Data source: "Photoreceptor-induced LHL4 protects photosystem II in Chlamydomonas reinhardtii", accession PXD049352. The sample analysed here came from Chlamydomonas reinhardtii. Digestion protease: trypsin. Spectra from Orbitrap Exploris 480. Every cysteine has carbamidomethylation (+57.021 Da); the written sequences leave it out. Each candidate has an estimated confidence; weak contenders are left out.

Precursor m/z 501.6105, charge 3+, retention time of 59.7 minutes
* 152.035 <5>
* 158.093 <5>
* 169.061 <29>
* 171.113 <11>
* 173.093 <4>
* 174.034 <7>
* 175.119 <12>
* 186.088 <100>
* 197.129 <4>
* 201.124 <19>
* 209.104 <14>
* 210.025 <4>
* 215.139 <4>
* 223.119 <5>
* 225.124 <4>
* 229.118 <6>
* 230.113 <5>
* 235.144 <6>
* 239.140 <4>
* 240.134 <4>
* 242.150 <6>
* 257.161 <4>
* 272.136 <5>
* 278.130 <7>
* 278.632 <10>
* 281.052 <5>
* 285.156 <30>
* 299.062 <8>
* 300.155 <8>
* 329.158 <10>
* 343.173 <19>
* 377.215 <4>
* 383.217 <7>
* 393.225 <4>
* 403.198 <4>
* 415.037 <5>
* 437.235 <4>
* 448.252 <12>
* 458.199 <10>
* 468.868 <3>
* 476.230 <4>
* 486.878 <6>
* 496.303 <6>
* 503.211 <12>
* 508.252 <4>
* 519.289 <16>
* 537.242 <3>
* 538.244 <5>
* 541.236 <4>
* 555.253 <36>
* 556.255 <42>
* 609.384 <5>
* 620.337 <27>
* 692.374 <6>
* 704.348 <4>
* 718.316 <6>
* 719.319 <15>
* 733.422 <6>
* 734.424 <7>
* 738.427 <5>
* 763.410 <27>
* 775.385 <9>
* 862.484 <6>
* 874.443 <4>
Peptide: VAELTQQLTAATTR
Certainty: high
Modifications: none
Calculated monoisotopic mass: 1501.8100 Da
Precursor error: -0.2 ppm
Bond coverage: 8 of 13
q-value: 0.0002
Protein: Uncharacterized protein (CHLRE_17g707900v5, A8IR98)
Protein positions: 97-110
Taxon: Chlamydomonas reinhardtii
Assigned peaks:
* 175.119 = y(1)
* 377.215 = y(3)
* 448.252 = y(4)
* 519.289 = y(5)
* 620.337 = y(6)
* 733.422 = y(7)
* 171.113 = b(2)
* 300.155 = b(3)
* 158.093 = y(1)-NH3